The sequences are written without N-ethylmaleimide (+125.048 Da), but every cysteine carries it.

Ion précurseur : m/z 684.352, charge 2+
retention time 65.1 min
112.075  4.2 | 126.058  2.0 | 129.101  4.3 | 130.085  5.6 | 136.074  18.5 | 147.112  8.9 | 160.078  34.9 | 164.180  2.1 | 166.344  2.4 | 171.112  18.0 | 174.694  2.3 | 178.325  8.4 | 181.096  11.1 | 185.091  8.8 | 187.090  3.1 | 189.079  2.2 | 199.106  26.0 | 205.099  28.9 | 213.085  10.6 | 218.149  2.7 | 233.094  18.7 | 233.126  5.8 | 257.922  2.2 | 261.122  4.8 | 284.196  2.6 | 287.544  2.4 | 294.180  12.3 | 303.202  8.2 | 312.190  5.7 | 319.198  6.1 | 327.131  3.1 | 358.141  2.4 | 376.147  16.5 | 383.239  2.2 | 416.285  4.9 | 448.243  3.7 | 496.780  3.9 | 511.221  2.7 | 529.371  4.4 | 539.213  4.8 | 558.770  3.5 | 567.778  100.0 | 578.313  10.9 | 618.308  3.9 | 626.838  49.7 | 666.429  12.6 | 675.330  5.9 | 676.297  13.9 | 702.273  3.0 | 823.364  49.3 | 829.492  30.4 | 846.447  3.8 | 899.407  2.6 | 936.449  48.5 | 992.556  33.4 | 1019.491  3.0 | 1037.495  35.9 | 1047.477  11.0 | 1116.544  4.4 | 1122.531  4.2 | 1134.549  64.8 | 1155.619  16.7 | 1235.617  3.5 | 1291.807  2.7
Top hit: DPYYYHLLGVK, 99%
PTMs: none
Formula: C67H94N14O17
Monoisotopic mass: 1366.6921 Da
Matched intensity: 33%
Backbone bonds with an ion: 10 of 10
Measured neutral mass: 1366.689 Da
Fragment ions: y_1-H2O 129.101, y_1-NH3 130.085, imm(Y) 136.074, y_1 147.112, a_2 185.091, b_2 213.085, internal-LLG 284.196, y_3 303.202, b_3-H2O 358.141, b_3 376.147, y_4 416.285, y_8++ 496.780, a_4 511.221, y_5 529.371, b_4 539.213, y_9++ 578.313, y_10++ 626.838, y_6 666.429, b_5 702.273, y_7 829.492, y_8 992.556, b_8-H2O 1047.477, b_9 1122.531, y_9 1155.619
Likely co-fragmented peptide: MTPTIFCETAK/2 at m/z 683.82, with y_2 218.149, b_2 233.094, y_3 319.198, y_4 448.243, y_5 676.297, y_6 823.364, y_7 936.449, y_8 1037.495, y_9 1134.549

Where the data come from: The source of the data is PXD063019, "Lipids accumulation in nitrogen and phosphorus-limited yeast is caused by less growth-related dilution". The study covers Yarrowia lipolytica and Rhodotorula toruloides. Sample details: strain: IFO0880; material: cells; method: label-free data-dependent acquisition, Orbitrap Fusion Lumos. Proteins were subjected to digestion with trypsin. How were the ions fragmented? By HCD.